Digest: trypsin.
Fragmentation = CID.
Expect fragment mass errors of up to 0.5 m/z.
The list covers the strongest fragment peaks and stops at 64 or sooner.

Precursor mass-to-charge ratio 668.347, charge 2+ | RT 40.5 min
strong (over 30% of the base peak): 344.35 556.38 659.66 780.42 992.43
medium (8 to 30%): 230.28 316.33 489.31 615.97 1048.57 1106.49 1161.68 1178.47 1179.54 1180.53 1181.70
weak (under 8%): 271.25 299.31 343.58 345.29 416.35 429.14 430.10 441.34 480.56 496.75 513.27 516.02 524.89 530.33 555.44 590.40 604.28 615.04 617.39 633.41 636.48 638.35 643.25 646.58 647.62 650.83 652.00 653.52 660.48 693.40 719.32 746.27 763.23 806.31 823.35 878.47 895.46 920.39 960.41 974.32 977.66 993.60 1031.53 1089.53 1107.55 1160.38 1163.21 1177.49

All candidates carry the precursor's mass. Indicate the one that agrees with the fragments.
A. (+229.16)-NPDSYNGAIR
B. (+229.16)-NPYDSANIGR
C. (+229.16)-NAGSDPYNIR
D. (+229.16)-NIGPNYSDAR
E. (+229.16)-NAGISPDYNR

Option A. Count of matched b and y ions: 16 for A, 12 for B, 5 for C, 4 for D and 4 for E.

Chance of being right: 99%
Fragment assignments: 271.25 (y(2)-NH3), 316.33 (a(1)), 344.35 (b(1)), 416.35 (y(4)), 441.34 (b(2)), 513.27 (y(5)-NH3), 556.38 (b(3)), 643.25 (b(4)), 659.66 (precursor-H2O++), 693.40 (y(6)), 780.42 (y(7)), 806.31 (b(5)), 878.47 (y(8)-NH3), 920.39 (b(6)), 977.66 (b(7)), 992.43 (y(9)), 993.60 (y(9) 13C), 1031.53 (b(8)-NH3), 1048.57 (b(8)), 1161.68 (b(9))